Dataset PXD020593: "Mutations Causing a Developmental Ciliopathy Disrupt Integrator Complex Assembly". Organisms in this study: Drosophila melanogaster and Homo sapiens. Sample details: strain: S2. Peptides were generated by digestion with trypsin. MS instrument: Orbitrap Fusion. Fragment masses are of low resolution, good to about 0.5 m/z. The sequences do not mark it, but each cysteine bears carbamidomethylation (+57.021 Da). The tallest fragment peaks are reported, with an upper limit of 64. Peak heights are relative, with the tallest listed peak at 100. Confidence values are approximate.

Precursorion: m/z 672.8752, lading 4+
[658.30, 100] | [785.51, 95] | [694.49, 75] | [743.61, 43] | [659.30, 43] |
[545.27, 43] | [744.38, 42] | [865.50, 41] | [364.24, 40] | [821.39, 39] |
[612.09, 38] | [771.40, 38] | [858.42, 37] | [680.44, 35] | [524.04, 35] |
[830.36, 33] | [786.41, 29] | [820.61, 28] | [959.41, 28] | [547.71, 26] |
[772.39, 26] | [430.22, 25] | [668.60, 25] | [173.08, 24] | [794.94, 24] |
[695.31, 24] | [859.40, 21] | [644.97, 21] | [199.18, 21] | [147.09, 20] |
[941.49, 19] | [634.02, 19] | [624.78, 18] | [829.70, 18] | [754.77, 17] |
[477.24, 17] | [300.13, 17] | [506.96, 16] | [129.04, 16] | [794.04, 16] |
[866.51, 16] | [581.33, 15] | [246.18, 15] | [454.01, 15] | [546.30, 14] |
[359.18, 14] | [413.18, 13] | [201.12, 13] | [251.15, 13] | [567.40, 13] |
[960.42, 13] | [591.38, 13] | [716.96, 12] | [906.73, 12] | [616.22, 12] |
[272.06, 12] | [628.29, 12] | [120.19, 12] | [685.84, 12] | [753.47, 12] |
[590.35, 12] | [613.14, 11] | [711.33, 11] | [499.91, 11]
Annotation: 658.30: y6+ | 785.51: b14-H2O++ | 694.49: b12++ | 743.61: b13++ | 659.30: y6+ isotope | 545.27: y5+ | 865.50: b16++ | 364.24: b3+ | 771.40: y7+ | 858.42: y8+ | 830.36: b15++ | 959.41: y9+ or b18++ | 430.22: y4+ | 668.60: precursor-H2O++++ | 859.40: y8+ isotope | 644.97: b11++ | 199.18: a2+ | 147.09: y1+ | 941.49: y9-H2O+ | 477.24: b4+ | 129.04: y1-H2O+ | 246.18: y2+ | 546.30: y5+ isotope | 359.18: y3+ | 413.18: y4-NH3+ | 616.22: b10++ | 590.35: b5+
Interpretation: IIHLLNDQHM(+15.99)GVVTAATSLIDALVK - almost certain, 99%
Elemental formula: C119H202N32O36S
Precursor error: +1.4 ppm
Explained intensity: 55%
Bond coverage: 17 of 24
Precursor neutral mass: 2687.472 Da
Order not shown by the fragments: I1-H3, N6-M10, T14-A15